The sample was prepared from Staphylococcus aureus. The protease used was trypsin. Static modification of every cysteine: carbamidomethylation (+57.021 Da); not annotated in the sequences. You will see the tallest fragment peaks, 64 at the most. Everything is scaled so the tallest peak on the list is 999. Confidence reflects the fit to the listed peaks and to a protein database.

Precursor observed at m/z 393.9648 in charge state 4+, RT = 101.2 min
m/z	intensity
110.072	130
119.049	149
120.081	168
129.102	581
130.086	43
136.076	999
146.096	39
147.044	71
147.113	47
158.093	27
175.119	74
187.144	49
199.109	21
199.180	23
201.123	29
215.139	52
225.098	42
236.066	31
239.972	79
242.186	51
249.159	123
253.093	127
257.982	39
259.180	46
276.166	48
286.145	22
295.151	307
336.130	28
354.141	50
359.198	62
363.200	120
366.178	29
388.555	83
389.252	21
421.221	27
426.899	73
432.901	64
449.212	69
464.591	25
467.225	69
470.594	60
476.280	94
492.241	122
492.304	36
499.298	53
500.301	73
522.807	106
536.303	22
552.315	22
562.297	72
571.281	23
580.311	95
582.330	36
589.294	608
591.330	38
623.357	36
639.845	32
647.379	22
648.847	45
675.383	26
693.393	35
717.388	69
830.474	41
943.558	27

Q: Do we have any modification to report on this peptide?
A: No, there is none to report.

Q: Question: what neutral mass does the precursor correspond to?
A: Mass (neutral) 1571.830 Da, computed as (m/z − 1.00728) × 4.

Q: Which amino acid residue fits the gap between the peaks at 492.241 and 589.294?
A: Observed 97.053, residue mass 97.053, matched to proline (P).

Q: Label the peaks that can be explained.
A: 110.072 [immonium H]; 136.076 [immonium Y]; 158.093 [y1-NH3]; 175.119 [y1]; 187.144 [int TL-CO]; 215.139 [int TL]; 225.098 [int DH-CO]; 242.186 [int LK]; 249.159 [a2]; 253.093 [int DH]; 276.166 [y2]; 286.145 [y5-H2O(2+)]; 295.151 [y5(2+)]; 336.130 [int DHT-H2O]; 354.141 [int DHT]; 359.198 [y6(2+)]; 363.200 [y3]; 366.178 [int IDH]; 432.901 [y11(3+)]; 467.225 [int IDHT]; 470.594 [y12(3+)]; 492.241 [y4]; 522.807 [y9(2+)]; 571.281 [y5-H2O]; 582.330 [y10-H2O(2+)]; 589.294 [y5]; 591.330 [y10(2+)]; 639.845 [y11-H2O(2+)]; 648.847 [y11(2+)]; 717.388 [y6]; 830.474 [y7]; 943.558 [y8]

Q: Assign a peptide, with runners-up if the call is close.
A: YIDHTLLKPESTR, 99%

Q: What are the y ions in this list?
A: y1, y2, y3, y4, y5, y6, y7, y8, y9, y10, y11 and y12.

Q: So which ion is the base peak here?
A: mz=136.076; ion=immonium Y; description=the immonium ion of tyrosine

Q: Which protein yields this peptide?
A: Deoxyribose-phosphate aldolase 1 (deoC1, P61108), residues 6 to 18.